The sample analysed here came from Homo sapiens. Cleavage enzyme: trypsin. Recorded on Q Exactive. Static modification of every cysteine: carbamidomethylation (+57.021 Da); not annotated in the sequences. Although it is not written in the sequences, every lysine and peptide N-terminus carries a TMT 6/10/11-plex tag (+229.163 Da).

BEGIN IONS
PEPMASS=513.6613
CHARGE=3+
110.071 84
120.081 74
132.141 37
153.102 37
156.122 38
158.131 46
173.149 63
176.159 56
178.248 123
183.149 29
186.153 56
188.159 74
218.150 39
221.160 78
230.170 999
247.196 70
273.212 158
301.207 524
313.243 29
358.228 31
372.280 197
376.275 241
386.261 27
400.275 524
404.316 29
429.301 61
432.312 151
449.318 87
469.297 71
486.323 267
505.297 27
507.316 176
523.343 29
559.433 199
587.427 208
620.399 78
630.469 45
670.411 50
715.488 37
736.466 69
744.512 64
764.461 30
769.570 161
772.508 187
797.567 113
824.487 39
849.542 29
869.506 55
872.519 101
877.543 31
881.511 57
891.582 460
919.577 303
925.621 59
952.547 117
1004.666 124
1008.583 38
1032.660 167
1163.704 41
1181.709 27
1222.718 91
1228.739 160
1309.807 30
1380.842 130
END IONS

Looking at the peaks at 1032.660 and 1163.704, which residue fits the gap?
Observed difference: 131.044. Matching residue: methionine (M). Residue mass: 131.040.

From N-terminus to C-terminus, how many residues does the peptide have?
Its length is 8 residues.

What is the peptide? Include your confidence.
KAGGFLMK (confidence 99%)

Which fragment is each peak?
immonium F	120.081
intact tag	230.170
y1	376.275
y2	507.316
a1	559.433
b1	587.427
y3	620.399
a2	630.469
b3	715.488
a4	744.512
b4	772.508
y5	824.487
y6	881.511
a5	891.582
b5	919.577
y7	952.547
a6	1004.666
b6	1032.660
b7	1163.704

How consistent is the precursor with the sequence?
Computed m/z 513.6614, giving -0.1 ppm error.